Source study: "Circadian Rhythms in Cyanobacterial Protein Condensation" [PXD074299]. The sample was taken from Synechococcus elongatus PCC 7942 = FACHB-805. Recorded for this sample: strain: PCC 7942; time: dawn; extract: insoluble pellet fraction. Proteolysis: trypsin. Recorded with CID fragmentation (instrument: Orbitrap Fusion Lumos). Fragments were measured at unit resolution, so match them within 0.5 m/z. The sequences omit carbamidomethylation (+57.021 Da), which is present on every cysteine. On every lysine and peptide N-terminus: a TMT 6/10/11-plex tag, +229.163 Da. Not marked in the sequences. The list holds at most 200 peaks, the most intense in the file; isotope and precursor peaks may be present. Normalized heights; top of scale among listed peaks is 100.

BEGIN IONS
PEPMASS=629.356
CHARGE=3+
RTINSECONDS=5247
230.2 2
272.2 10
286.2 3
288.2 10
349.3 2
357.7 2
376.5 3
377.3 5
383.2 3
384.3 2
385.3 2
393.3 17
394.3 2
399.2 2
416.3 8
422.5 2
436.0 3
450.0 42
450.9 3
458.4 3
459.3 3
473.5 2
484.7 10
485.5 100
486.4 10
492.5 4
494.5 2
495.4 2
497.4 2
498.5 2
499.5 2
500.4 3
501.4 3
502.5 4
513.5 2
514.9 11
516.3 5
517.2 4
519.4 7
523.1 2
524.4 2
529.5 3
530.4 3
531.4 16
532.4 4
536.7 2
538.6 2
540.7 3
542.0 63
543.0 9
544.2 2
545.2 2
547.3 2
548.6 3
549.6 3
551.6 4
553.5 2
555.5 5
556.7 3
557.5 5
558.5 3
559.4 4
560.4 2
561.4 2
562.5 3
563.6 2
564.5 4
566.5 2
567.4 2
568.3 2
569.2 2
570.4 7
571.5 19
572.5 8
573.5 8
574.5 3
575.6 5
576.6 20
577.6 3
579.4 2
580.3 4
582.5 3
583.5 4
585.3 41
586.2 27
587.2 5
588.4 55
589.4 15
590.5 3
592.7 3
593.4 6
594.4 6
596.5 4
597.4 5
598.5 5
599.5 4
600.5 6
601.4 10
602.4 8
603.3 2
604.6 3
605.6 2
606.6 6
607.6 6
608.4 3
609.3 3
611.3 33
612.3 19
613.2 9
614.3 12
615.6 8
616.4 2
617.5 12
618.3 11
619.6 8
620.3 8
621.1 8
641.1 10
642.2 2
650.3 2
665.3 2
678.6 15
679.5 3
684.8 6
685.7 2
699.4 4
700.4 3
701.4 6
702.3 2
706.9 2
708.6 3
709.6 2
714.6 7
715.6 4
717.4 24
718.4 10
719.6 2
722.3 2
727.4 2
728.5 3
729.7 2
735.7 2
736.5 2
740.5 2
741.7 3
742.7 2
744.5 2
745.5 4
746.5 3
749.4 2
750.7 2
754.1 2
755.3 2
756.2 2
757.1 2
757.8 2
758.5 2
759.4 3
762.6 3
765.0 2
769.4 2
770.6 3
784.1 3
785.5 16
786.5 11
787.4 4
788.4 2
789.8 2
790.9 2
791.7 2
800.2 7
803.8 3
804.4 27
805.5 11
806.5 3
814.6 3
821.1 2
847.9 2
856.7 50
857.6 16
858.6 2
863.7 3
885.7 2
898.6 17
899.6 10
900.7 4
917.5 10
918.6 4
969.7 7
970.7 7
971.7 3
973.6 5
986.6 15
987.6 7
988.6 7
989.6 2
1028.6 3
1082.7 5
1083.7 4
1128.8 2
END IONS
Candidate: SNGLIAIALSEGDQLR
Certainty: secure
Formula: C78[13C]4H141N22[15N]O27
Calculated monoisotopic mass: 1885.0472 Da
Matched intensity: 44%
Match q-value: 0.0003
Species: Synechococcus elongatus
Precursor neutral mass: 1885.046 Da
Residues whose order the peaks leave open: S1-L4, I5-I7
Peak assignments: {"288.2": "y2 +LR", "416.3": "y3 +Q", "531.4": "y4 +D", "588.4": "y5 +G", "717.4": "y6 +E", "804.4": "y7 +S", "917.5": "y8 +L", "601.4": "b4", "898.6": "b7 +IAI", "450.0": "b7++", "969.7": "b8 +A", "485.5": "b8++", "1082.7": "b9 +L", "542.0": "b9++", "585.3": "b10++ +S", "678.6": "b12++ +EG", "856.7": "b15++ +DQL", "576.6": "b10-H2O++", "641.1": "b11-H2O++", "785.5": "b6 or y15++", "532.4": "y4 13C", "589.4": "y5 13C", "718.4": "y6 13C", "805.5": "y7 13C", "899.6": "b7 13C", "918.6": "y8 13C", "1083.7": "b9 13C"}